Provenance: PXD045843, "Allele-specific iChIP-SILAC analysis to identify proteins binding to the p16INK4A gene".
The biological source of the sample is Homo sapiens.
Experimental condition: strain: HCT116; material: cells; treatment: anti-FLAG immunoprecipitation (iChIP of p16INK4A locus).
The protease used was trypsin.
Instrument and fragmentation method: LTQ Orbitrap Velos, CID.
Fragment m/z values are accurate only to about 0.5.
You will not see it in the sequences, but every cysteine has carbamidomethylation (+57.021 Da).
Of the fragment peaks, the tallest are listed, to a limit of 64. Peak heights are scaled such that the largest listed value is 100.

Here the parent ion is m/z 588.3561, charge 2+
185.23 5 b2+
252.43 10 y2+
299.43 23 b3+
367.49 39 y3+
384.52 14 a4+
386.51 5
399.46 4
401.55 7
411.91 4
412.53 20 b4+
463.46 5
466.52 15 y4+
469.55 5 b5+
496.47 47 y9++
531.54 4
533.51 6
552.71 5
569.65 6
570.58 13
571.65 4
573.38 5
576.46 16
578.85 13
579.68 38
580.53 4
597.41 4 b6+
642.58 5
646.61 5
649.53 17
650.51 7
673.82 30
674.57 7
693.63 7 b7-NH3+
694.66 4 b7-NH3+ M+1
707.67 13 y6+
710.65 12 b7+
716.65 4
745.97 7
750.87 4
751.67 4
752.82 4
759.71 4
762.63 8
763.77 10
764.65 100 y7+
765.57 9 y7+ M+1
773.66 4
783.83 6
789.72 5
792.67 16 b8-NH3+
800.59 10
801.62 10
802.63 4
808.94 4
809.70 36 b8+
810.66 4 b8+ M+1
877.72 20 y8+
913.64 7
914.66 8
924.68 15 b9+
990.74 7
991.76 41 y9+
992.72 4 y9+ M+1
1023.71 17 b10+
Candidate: AINIGQLVDVK(+6.02) (0.99)
PTMs: a heavy SILAC label on K11 | Calculated mass: 1174.7017 Da | Precursor mass error: -3.4 ppm | Bonds covered: 9 of 10 | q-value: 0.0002 | Protein match: Protein RRP5 homolog (PDCD11, Q14690) | Protein positions: 632-642 | Measured neutral mass: 1174.698 Da | Residues whose order the peaks leave open: A1-I2